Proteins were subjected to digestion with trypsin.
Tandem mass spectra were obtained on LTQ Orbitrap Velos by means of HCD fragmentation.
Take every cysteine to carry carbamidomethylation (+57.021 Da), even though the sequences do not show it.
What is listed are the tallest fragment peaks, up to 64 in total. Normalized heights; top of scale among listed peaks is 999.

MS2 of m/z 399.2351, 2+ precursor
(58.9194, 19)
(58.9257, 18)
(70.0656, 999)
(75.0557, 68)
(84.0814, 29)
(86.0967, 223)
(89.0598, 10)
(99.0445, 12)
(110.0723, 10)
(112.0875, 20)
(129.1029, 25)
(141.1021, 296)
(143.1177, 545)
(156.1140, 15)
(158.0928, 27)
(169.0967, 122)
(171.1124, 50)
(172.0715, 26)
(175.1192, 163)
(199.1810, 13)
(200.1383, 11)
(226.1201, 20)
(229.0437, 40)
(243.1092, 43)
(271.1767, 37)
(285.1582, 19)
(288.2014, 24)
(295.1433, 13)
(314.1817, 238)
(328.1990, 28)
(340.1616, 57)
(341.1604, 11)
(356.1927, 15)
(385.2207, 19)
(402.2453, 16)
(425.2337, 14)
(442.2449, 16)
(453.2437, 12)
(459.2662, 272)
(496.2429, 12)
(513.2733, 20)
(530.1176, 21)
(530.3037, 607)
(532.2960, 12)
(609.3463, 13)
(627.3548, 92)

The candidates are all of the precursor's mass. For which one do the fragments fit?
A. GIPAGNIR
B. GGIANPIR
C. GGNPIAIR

The answer is GIPAGNIR, option A.

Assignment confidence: very strong
Peak annotations: y1 (175.1192) | y2 (288.2014) | y3 (402.2453) | y4 (459.2662) | y5 (530.3037) | y6 (627.3548) | y6^2+ (314.1817) | b2 (171.1124) | y1-17 (158.0928) | y2-17 (271.1767) | y3-17 (385.2207) | y5-17 (513.2733) | a2 (143.1177) | PA-28 internal (141.1021) | PA internal (169.0967) | GN internal (172.0715) | PAG internal (226.1201) | AGN internal (243.1092) | PAGN internal (340.1616) | AGNI internal (356.1927) | PAGNI internal (453.2437) | P immonium (70.0656) | L/I immonium (86.0967) | R-17 immonium (112.0875)